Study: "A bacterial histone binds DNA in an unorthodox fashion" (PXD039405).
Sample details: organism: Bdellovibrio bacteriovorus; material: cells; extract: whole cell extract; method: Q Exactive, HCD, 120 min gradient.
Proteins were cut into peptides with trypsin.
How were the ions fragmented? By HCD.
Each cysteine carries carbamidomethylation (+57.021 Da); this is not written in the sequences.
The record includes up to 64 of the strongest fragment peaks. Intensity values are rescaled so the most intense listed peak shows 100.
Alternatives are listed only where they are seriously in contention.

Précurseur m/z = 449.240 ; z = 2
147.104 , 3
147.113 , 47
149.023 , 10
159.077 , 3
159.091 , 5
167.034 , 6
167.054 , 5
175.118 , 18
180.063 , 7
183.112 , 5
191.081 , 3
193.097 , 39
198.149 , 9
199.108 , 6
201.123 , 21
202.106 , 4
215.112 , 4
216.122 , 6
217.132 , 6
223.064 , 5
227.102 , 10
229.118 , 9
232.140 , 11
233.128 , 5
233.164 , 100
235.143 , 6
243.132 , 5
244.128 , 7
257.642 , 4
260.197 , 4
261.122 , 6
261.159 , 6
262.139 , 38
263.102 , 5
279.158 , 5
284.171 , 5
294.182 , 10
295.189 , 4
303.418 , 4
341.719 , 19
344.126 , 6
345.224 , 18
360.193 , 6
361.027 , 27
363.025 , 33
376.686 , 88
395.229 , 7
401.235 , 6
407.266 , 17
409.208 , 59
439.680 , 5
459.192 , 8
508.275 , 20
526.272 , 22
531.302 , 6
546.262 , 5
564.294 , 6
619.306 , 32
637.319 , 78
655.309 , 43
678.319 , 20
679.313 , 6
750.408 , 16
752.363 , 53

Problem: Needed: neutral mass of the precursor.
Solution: 896.465 Da. Working: subtract the proton mass 1.00728 from the m/z, then multiply by 2.

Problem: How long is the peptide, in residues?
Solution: 7 residues.

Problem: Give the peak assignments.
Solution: 147.113 (y1) | 233.164 (a2) | 244.128 (y2-H2O) | 261.159 (b2) | 262.139 (y2) | 409.208 (y3) | 508.275 (y4) | 619.306 (y5-H2O) | 637.319 (y5) | 750.408 (y6)

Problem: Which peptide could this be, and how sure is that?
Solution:
1. FIEVFDK: 99%

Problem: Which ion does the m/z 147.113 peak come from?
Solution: Ion: y1. m/z: 147.113. Corresponds to the last residue (K), charge 1+.

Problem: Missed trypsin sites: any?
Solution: Zero.

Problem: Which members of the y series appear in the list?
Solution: y1, y2, y3, y4, y5 and y6.

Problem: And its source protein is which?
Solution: GMP synthase [glutamine-hydrolyzing] (guaA, Q6MLD2, Bdellovibrio bacteriovorus), residues 297 to 303.